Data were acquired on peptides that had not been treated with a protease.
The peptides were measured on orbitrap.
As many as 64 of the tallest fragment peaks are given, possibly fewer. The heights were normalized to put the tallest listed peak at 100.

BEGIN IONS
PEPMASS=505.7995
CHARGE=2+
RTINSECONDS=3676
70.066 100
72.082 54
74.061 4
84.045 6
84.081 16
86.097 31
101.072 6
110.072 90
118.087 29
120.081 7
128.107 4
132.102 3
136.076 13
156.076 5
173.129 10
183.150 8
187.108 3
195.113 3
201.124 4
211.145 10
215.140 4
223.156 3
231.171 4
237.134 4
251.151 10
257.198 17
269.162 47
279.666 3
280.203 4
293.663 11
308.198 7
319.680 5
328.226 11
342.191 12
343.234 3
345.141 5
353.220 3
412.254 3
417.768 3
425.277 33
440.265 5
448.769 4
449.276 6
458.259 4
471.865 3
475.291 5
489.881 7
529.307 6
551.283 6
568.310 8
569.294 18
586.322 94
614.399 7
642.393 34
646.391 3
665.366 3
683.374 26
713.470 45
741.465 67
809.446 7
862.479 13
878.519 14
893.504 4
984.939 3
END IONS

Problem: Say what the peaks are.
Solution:
y1 118.087
y2 231.171
y3 328.226
y4 425.277
b3 343.234
b4 458.259
b5 586.322
b5^2 293.663
b6 683.374
b6^2 342.191
b8 893.504
b5-H2O 568.310
b5-NH3 569.294
b6-H2O 665.366
int PL-CO 183.150
int PP 195.113
int PL 211.145
int LT 215.140
int PPL 308.198
int TDQ 345.141
Imm-P 70.066
Imm-V 72.082
Imm-T 74.061
Imm-Q-NH3 84.045
Imm-K-NH3 84.081
Imm-L/I 86.097
Imm-Q 101.072

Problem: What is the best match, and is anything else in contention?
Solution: KLTDQPPLV (confidence 99%)